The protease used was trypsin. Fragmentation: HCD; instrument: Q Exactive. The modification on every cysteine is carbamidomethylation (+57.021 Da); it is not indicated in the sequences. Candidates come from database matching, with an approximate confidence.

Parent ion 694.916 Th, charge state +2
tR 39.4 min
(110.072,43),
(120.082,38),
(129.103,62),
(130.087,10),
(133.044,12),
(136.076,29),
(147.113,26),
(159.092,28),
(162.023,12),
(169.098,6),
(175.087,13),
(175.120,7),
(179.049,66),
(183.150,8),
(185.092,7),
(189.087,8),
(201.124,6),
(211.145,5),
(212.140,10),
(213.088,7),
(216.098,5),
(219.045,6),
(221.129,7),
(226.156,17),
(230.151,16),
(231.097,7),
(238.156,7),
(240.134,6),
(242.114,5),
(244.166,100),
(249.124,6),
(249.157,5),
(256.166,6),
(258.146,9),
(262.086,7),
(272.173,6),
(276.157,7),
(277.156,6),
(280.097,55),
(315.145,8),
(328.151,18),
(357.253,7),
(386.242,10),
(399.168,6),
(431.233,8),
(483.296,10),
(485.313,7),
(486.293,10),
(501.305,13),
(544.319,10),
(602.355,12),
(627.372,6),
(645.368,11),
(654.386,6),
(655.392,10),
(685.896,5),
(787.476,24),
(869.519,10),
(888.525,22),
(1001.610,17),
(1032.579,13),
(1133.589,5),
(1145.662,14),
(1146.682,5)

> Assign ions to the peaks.
y1-H2O = 129.103, y1-NH3 = 130.087, Y immonium = 136.076, y1 = 147.113, y2-H2O = 226.156, b3-H2O = 242.114, y2 = 244.166, y3 = 357.253, int PIGY = 431.233, b5-H2O = 483.296, b5 = 501.305, int PIGYI = 544.319, b6 = 602.355, y7 = 787.476, b9 = 869.519, y8 = 888.525, y9 = 1001.610, b10 = 1032.579, b11 = 1145.662

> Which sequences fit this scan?
ASTKLTPIGYIPK (firm, 99%)